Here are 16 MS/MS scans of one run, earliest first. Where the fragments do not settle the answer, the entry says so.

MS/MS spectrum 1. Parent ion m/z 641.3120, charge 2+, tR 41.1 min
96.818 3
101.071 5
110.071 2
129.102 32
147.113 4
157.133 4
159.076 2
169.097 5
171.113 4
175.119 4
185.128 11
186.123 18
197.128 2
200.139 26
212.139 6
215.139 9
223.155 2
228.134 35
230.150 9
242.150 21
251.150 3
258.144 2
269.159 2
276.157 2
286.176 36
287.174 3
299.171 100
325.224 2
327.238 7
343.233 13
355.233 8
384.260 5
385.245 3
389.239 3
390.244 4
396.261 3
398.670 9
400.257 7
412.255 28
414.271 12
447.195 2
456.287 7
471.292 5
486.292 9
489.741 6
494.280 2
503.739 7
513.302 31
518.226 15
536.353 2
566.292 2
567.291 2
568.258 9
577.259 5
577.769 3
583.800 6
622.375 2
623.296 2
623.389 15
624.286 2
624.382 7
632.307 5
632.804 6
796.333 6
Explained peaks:
- y(1)+, 147.11
- y(2)+, 276.16
- y(3)+, 389.24
- y(4)+, 486.29
- y(9)++, 583.80
- b(6)+, 796.33
- b(6)++, 398.67
- b(7)++, 447.20
- b(8)++, 503.74
- b(9)++, 568.26
- y(1)-H2O+, 129.10
- y(2)-H2O+, 258.14
- precursor-H2O++, 632.31
- precursor-NH3++, 632.80
- Q immonium, 101.07
- H immonium, 110.07
Putative peptide: DRDSQH(+57.02)PIEK 30%; else DRD(+57.02)SQHPIEK 5%
Observed mass: 1280.609 Da

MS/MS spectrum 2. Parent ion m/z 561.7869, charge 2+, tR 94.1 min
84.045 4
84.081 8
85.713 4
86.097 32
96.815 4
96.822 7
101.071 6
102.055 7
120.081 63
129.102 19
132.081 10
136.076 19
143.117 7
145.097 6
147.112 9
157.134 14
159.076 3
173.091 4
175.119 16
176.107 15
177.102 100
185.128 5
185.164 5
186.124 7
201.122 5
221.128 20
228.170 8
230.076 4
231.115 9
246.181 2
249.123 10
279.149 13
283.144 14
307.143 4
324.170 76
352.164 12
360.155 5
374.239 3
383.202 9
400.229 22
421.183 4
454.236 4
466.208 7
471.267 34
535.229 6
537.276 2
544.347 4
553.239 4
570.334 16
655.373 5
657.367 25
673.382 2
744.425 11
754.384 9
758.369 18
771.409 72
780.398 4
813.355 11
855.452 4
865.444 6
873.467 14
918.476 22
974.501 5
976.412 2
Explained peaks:
- y(1)+, 175.12
- y(3)+, 400.23
- y(4)+, 471.27
- y(5)+, 570.33
- y(6)+, 657.37
- y(7)+, 771.41
- y(8)+, 918.48
- b(2)+, 352.16
- b(3)+, 466.21
- b(4)+, 553.24
- y(3)-NH3+, 383.20
- y(4)-NH3+, 454.24
- y(7)-NH3+, 754.38
- b(4)-H2O+, 535.23
- a(1)+, 177.10
- a(2)+, 324.17
- Q-NH3 immonium, 84.05
- Q immonium, 101.07
- F immonium, 120.08
Putative peptide: (+57.02)-FFNSVAPQR 90%
Error: -2.3 ppm; Explained intensity: 57%; Observed mass: 1121.559 Da; Residues whose order the peaks leave open: P7-Q8

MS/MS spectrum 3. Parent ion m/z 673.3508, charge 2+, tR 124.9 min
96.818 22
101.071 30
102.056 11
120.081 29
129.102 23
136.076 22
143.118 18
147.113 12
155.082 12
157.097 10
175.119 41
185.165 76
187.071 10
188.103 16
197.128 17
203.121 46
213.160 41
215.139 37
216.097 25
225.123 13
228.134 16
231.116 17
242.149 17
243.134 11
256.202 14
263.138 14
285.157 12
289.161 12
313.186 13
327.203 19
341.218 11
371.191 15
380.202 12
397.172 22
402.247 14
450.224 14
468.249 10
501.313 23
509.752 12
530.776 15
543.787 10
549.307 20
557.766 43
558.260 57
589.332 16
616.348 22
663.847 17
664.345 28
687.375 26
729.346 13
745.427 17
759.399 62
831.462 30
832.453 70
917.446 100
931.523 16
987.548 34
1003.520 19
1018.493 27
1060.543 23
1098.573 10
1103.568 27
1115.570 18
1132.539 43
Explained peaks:
- y(1)+, 175.12
- y(5)+, 589.33
- y(6)+, 745.43
- y(7)+, 832.45
- y(8)+, 931.52
- y(10)+, 1103.57
- b(2)+, 243.13
- b(2)-H2O+, 225.12
- b(4)-H2O+, 397.17
- a(1)+, 102.06
- a(2)+, 215.14
- precursor-H2O++, 664.35
Putative peptide: ELGDVSK(+27.99)SDLVR 90%
Error: -1.1 ppm; Explained intensity: 20%; Observed mass: 1344.687 Da; Residues whose order the peaks leave open: E1-L2, G3-D4, S8-V11

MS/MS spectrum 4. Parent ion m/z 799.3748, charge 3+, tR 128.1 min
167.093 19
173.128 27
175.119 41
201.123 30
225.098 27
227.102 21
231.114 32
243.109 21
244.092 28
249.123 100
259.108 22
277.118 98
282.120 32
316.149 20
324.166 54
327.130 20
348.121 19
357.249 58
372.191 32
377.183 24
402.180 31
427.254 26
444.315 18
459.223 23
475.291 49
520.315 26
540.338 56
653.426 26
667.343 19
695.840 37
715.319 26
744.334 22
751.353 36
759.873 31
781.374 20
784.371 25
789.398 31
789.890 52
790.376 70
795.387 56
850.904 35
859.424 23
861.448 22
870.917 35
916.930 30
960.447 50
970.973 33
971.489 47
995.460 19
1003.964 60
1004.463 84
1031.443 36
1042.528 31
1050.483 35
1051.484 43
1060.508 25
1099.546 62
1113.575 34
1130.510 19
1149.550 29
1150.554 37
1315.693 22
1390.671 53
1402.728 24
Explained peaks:
- y(3)+, 357.25
- y(4)+, 520.32
- y(8)+, 971.49
- y(9)+, 1042.53
- y(10)+, 1113.58
- y(13)+, 1390.67
- y(13)++, 695.84
- y(14)++, 759.87
- y(15)++, 795.39
- y(16)++, 859.42
- y(17)++, 916.93
- y(18)++, 960.45
- y(19)++, 1003.96
- y(20)++, 1060.51
- b(2)+, 277.12
- y(14)-NH3++, 751.35
- y(16)-NH3++, 850.90
- y(19)-NH3++, 995.46
- y(20)-H2O++, 1051.48
- b(2)-H2O+, 259.11
- b(3)-H2O+, 372.19
- b(4)-H2O+, 459.22
- a(2)+, 249.12
- int. LS-CO, 173.13
- int. LS, 201.12
- int. QGG, 243.11
- int. DQ, 244.09
- int. YAAA, 377.18
- y(19)++ M+1, 1004.46
Putative peptide: EFLSSDQAQGGYAAANHEYPLK 99%
Error: -2.3 ppm; Explained intensity: 52%; Observed mass: 2395.103 Da; Residues whose order the peaks leave open: E1-F2, G10-Y12, A15-E18, P20-K22

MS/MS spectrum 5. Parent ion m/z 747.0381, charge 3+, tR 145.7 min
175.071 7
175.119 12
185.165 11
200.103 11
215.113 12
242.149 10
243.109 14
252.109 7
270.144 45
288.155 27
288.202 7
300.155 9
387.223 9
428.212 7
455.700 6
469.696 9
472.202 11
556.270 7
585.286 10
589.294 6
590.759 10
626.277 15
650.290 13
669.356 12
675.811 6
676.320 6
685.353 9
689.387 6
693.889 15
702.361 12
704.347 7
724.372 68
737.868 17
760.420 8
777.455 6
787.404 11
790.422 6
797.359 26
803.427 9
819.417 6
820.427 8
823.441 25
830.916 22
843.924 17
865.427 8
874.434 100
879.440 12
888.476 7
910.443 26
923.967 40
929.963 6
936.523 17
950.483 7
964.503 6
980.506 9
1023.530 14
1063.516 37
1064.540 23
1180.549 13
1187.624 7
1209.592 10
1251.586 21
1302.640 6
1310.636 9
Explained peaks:
- y(7)+, 689.39
- y(8)+, 760.42
- y(9)+, 888.48
- y(12)+, 1187.62
- y(18)++, 929.96
- b(3)+, 252.11
- b(9)++, 469.70
- b(11)++, 590.76
- b(12)++, 626.28
- b(13)++, 675.81
Putative peptide: GGHQGSNYHLEAVQAAAAELSK selected as M+1 90%
Explained intensity: 9%; Observed mass: 2238.092 Da (M+1 peak); Residues whose order the peaks leave open: G1-H3, G5-H9, A16-K22

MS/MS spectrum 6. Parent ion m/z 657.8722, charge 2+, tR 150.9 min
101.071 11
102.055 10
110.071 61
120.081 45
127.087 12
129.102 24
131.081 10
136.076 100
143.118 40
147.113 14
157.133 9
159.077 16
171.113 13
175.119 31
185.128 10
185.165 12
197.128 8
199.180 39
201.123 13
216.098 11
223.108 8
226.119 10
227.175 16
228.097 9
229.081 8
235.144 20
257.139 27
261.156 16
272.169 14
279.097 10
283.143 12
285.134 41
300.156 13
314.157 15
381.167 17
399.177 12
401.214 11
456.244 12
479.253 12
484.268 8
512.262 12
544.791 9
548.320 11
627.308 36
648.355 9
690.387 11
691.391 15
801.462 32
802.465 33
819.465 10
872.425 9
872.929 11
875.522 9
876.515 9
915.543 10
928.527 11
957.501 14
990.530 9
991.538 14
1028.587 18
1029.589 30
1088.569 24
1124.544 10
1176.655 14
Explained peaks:
- y(1)+, 175.12
- y(2)+, 272.17
- y(4)+, 548.32
- y(7)+, 819.47
- y(10)+, 1088.57
- y(10)++, 544.79
- b(2)+, 227.18
- y(7)-H2O+, 801.46
- a(2)+, 199.18
- Y immonium, 136.08
Putative peptide: IIGPDGTIYLPR 60%
Observed mass: 1313.730 Da

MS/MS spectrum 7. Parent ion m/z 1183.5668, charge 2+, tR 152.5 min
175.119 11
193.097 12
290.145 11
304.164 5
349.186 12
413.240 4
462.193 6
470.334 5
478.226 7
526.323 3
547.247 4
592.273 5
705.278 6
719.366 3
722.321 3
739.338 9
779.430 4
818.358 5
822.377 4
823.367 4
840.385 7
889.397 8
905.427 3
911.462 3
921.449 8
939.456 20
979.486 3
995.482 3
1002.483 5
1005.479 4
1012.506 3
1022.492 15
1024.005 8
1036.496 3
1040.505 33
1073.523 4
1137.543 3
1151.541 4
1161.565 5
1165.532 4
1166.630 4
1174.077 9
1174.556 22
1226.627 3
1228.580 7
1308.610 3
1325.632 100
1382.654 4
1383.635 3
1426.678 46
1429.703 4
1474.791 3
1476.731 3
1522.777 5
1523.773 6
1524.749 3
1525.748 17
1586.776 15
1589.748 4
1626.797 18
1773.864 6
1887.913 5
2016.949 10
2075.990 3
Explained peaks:
- y(1)+, 175.12
- y(2)+, 290.15
- y(4)+, 462.19
- y(6)+, 705.28
- y(7)+, 818.36
- y(8)+, 889.40
- y(9)+, 1002.48
- y(11)+, 1228.58
- y(12)+, 1325.63
- y(13)+, 1426.68
- y(14)+, 1525.75
- y(15)+, 1626.80
- y(16)+, 1773.86
- y(17)+, 1887.91
- y(18)+, 2016.95
- y(12)-NH3+, 1308.61
- b(6)-H2O+, 823.37
- precursor-H2O++, 1174.56
Putative peptide: YK(+58.01)ENFTVTPPEIALNEGDDR 70%
Observed mass: 2365.119 Da

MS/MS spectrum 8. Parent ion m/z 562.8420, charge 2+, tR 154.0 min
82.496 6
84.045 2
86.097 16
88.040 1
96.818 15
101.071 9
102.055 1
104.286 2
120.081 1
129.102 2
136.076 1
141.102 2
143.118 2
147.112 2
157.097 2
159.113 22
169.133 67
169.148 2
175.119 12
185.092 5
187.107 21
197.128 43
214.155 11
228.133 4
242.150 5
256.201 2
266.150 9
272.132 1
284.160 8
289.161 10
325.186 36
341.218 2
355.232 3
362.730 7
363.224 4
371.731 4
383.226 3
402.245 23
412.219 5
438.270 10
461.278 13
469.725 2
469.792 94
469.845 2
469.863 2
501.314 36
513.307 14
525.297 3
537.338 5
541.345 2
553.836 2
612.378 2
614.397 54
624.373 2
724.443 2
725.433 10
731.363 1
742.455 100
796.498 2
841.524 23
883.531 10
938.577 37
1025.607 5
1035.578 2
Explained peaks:
- y(1)+, 175.12
- y(2)+, 289.16
- y(3)+, 402.25
- y(4)+, 501.31
- y(5)+, 614.40
- y(6)+, 742.46
- y(6)++, 371.73
- y(7)+, 841.52
- y(8)+, 938.58
- y(8)++, 469.79
- y(9)+, 1025.61
- y(9)++, 513.31
- b(2)+, 187.11
- b(3)+, 284.16
- b(4)+, 383.23
- b(6)+, 624.37
- y(2)-NH3+, 272.13
- y(6)-NH3+, 725.43
- y(8)-NH3++, 461.28
- b(3)-H2O+, 266.15
- a(2)+, 159.11
- a(4)+, 355.23
- precursor-H2O++, 553.84
- int. SP-CO, 157.10
- int. PV-CO, 169.13
- int. SP, 185.09
- int. PV, 197.13
- int. QL-CO, 214.16
- int. VQ, 228.13
- int. QL, 242.15
- int. PVQ, 325.19
- int. VQL, 341.22
- int. SPVQ, 412.22
- int. PVQL, 438.27
- int. PVQLV, 537.34
- Q-NH3 immonium, 84.05
- L/I immonium, 86.10
- Q immonium, 101.07
Putative peptide: VSPVQLVLNR 99%
Error: -1.7 ppm; Explained intensity: 90%; Observed mass: 1123.669 Da; Residues whose order the peaks leave open: none

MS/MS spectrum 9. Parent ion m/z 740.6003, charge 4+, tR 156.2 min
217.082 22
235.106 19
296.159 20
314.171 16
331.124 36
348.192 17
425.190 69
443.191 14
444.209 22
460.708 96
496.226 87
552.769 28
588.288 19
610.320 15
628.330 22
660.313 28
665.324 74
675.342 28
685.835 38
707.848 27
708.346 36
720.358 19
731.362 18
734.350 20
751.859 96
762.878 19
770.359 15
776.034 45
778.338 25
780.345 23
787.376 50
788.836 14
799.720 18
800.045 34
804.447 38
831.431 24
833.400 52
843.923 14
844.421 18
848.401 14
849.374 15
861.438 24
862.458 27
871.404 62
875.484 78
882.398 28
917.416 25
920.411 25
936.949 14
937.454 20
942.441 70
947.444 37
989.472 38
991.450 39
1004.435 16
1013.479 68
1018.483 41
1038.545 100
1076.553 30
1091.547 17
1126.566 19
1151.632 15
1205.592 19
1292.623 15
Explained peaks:
- y(6)+, 665.32
- y(7)+, 780.35
- y(8)+, 917.42
- y(9)+, 1004.44
- y(12)++, 660.31
- y(17)++, 989.47
- y(20)+++, 776.03
- y(21)+++, 799.72
- y(22)+++, 833.40
- y(23)+++, 882.40
- b(3)+, 314.17
- b(3)-H2O+, 296.16
- b(4)-H2O+, 443.19
Putative peptide: EALM(+15.99)TAPNHPWVFETTLSHDPGSNYK selected as M+1 85%
Explained intensity: 19%; Observed mass: 2958.372 Da (M+1 peak); Residues whose order the peaks leave open: E1-L3, P7-H9, P10-E14, T15-L17, P21-K26

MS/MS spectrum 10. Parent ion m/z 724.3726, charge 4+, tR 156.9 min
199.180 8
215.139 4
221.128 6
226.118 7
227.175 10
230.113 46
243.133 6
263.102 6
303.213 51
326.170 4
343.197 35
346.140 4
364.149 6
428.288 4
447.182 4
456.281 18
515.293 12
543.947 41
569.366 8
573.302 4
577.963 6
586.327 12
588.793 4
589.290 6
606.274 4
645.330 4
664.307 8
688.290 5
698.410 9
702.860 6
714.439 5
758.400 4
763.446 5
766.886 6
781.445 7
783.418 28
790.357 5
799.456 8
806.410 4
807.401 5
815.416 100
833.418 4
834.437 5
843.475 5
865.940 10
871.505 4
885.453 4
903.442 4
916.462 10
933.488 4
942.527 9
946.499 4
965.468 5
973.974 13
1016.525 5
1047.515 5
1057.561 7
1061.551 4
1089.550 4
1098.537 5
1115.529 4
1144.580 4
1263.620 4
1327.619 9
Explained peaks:
- y(2)+, 303.21
- y(4)+, 515.29
- y(5)+, 586.33
- y(7)+, 843.48
- y(8)+, 942.53
- y(9)+, 1057.56
- y(12)++, 702.86
- y(13)++, 766.89
- y(14)++, 815.42
- y(14)+++, 543.95
- y(15)++, 865.94
- y(16)++, 916.46
- y(17)++, 973.97
- y(18)++, 1047.52
- b(2)+, 230.11
- b(3)+, 343.20
- b(4)+, 456.28
- b(5)+, 569.37
- b(6)+, 698.41
- b(7)+, 799.46
- b(9)+, 1061.55
- y(14)-CH4SO++, 783.42
- y(14)-H2O++, 806.41
- y(17)-NH3++, 965.47
- b(3)-NH3+, 326.17
- b(7)-H2O+, 781.45
- b(10)-H2O+, 1144.58
- a(4)+, 428.29
- int. LI-CO, 199.18
- int. LE-CO, 215.14
- int. PQ, 226.12
- int. LI, 227.18
- int. LE, 243.13
- int. FD, 263.10
- int. TFD-H2O, 346.14
- int. TFD, 364.15
Putative peptide: TQLILETFDTTPQM(+15.99)TVDVEKAPDKR selected as M+2 99%
Explained intensity: 79%; Observed mass: 2893.461 Da (M+2 peak); Residues whose order the peaks leave open: T1-Q2, M14-V16, E19-K20, P22-D23, K24-R25

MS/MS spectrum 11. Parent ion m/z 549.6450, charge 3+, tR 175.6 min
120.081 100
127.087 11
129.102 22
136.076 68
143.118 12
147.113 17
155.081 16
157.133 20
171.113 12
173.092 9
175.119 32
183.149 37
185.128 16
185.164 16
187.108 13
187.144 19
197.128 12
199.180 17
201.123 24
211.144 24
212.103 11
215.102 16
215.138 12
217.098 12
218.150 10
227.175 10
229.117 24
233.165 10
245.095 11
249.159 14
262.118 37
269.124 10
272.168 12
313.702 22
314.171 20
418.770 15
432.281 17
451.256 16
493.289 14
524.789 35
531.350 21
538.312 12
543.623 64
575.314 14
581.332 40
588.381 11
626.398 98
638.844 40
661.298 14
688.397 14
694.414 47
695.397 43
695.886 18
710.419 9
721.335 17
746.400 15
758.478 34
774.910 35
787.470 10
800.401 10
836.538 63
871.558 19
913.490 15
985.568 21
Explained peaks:
- y(1)+, 147.11
- y(2)+, 218.15
- y(4)+, 432.28
- y(5)+, 531.35
- y(6)+, 694.41
- y(10)++, 538.31
- b(2)+, 215.10
- b(3)+, 314.17
- y(1)-H2O+, 129.10
- y(2)-NH3+, 201.12
- a(2)+, 187.11
- Y immonium, 136.08
Putative peptide: VDVISGPGNIYVTLAK selected as M+1 99%
Explained intensity: 19%; Observed mass: 1645.913 Da (M+1 peak); Residues whose order the peaks leave open: V1-D2, I4-G6, P7-I10, T13-L14

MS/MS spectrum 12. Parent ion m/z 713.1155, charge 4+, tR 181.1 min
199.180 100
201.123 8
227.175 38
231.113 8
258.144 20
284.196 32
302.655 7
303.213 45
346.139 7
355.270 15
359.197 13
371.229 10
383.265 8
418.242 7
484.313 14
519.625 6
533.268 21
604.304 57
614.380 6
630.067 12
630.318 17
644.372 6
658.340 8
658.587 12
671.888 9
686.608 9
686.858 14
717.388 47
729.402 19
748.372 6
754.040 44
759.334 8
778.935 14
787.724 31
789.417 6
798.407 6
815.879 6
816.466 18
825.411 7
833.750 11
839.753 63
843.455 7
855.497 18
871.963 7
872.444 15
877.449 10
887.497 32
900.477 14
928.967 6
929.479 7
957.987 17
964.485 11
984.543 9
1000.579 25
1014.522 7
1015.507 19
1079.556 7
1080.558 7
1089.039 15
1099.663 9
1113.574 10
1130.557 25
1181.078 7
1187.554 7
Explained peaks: none
Putative peptide: not identified
Observed mass: 2848.433 Da

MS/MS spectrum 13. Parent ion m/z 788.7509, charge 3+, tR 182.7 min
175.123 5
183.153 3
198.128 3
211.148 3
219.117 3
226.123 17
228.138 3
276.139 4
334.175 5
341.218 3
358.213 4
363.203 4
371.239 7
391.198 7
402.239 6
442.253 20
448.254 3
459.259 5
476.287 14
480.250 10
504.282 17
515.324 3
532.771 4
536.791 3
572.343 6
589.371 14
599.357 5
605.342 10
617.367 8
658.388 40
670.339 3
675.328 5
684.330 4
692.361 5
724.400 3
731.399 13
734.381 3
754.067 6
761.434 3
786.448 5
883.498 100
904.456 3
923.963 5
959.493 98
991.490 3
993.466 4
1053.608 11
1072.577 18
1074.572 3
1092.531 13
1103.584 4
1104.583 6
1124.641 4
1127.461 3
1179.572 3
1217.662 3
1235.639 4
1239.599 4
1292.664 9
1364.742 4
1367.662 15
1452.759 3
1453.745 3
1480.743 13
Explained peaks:
- y(4)+, 448.25
- y(6)+, 658.39
- y(7)+, 786.45
- y(8)+, 883.50
- y(8)++, 442.25
- y(10)+, 1053.61
- y(11)+, 1124.64
- b(10)+, 993.47
- b(11)+, 1092.53
- b(12)+, 1239.60
- b(14)+, 1367.66
- b(14)++, 684.33
- b(15)+, 1480.74
- b(14)-H2O++, 675.33
Putative peptide: TSPVLHN(+0.98)GEGVFAGLPQPLTATR selected as M+1 85%
Explained intensity: 39%; Observed mass: 2363.231 Da (M+1 peak); Residues whose order the peaks leave open: T1-G10, P18-L19, T20-R23

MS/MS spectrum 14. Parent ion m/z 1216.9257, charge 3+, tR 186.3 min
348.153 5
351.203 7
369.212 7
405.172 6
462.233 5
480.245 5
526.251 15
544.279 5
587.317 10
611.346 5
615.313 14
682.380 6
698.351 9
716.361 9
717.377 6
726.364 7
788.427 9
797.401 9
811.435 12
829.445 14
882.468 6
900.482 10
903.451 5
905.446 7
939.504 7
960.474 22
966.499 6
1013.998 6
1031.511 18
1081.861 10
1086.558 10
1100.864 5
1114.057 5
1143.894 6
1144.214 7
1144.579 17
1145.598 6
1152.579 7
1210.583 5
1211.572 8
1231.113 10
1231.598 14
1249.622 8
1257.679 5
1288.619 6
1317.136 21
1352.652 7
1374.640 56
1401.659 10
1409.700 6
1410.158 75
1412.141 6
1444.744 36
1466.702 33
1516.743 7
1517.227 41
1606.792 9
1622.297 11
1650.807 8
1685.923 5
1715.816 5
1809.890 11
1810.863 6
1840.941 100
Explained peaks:
- y(4)+, 526.25
- y(6)+, 726.36
- y(7)+, 797.40
- y(18)++, 1014.00
- y(20)++, 1114.06
- y(22)++, 1231.11
- y(23)++, 1288.62
- y(24)++, 1317.14
- y(25)++, 1374.64
- y(26)++, 1410.16
- y(27)++, 1466.70
- y(28)++, 1517.23
- y(30)++, 1622.30
- y(31)++, 1650.81
- y(32)+++, 1143.89
- b(3)+, 348.15
- b(4)+, 405.17
- b(6)+, 615.31
- b(7)+, 716.36
- b(8)+, 829.45
- b(9)+, 900.48
- y(26)-NH3++, 1401.66
- b(7)-H2O+, 698.35
- b(8)-H2O+, 811.44
- b(9)-H2O+, 882.47
- a(6)+, 587.32
- precursor-H2O+++, 1210.58
- int. GPIT, 369.21
Putative peptide: FAEGPITLAN(+0.98)GDSFSLTSRPVSC(+57.02)NQSIATVTYDK selected as M+1 90%
Explained intensity: 51%; Observed mass: 3647.755 Da (M+1 peak); Residues whose order the peaks leave open: F1-A2, P5-I6, S13-F14, S15-L16, T17-I27, T29-V30, T31-K34

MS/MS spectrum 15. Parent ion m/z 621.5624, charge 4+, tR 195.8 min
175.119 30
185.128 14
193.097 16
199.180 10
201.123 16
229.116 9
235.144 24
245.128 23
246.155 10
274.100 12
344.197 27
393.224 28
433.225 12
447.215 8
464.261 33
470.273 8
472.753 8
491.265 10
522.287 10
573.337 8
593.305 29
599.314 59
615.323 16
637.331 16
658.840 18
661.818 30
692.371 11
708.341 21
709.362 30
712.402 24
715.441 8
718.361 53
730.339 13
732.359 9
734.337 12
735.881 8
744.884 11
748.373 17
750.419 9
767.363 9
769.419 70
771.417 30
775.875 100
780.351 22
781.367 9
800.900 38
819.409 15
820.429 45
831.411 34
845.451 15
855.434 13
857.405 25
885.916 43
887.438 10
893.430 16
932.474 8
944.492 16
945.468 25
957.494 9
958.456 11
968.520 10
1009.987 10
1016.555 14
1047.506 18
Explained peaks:
- y(1)+, 175.12
- y(2)+, 246.16
- y(3)+, 393.22
- y(4)+, 464.26
- y(5)+, 593.31
- y(11)++, 661.82
- y(12)++, 718.36
- y(13)++, 775.88
- y(14)++, 857.41
- y(15)++, 885.92
- b(4)+, 470.27
- b(5)+, 599.31
- b(6)+, 712.40
- b(7)+, 769.42
- b(8)+, 932.47
- b(9)+, 1047.51
- b(14)++, 831.41
- b(16)++, 945.47
- b(17)++, 1009.99
- y(13)-NH3++, 767.36
- int. DL-CO, 201.12
- int. DL, 229.12
Putative peptide: ARLEELGYDLTREDLDEAFAR selected as M+1 99%
Explained intensity: 51%; Observed mass: 2482.220 Da (M+1 peak); Residues whose order the peaks leave open: A1-E4, T11-D14, L15-D16

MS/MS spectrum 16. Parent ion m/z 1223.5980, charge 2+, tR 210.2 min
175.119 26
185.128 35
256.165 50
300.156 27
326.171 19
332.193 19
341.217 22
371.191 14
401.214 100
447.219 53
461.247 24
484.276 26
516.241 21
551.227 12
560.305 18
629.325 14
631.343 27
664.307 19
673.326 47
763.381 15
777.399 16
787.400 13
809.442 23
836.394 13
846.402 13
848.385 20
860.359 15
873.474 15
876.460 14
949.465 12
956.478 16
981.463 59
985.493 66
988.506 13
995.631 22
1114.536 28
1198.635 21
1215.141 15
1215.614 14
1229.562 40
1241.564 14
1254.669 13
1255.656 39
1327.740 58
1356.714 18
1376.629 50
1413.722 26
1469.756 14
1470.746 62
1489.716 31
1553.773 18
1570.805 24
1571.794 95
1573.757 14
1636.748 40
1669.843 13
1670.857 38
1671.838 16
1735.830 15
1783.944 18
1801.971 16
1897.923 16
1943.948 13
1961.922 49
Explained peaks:
- y(1)+, 175.12
- y(3)+, 401.21
- y(4)+, 516.24
- y(5)+, 629.33
- y(7)+, 787.40
- y(9)+, 985.49
- y(10)+, 1114.54
- y(11)+, 1229.56
- y(12)+, 1376.63
- y(13)+, 1489.72
- y(14)+, 1636.75
- y(15)+, 1735.83
- y(17)+, 1961.92
- y(17)++, 981.46
- b(2)+, 185.13
- b(3)+, 256.17
- b(5)+, 484.28
- b(8)+, 809.44
- b(9)+, 956.48
- y(17)-CH4SO+, 1897.92
- y(17)-CH4SO++, 949.47
- int. ALD, 300.16
- int. LDP, 326.17
Putative peptide: ALALDPEVM(+15.99)LFDEPTSALDPER selected as M+1 99%
Explained intensity: 44%; Observed mass: 2445.181 Da (M+1 peak); Residues whose order the peaks leave open: A1-L2, L4-D5, P6-E7, P14-T15, S16-A17, P20-E21

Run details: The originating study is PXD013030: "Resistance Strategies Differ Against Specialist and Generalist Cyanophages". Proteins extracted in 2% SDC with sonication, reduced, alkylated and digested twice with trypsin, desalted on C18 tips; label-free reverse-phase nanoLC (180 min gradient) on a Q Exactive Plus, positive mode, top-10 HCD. Sample details: organism: Synechococcus; treatment: cyanophage infection. Proteins were cut into peptides with trypsin. Method used for fragmentation: HCD.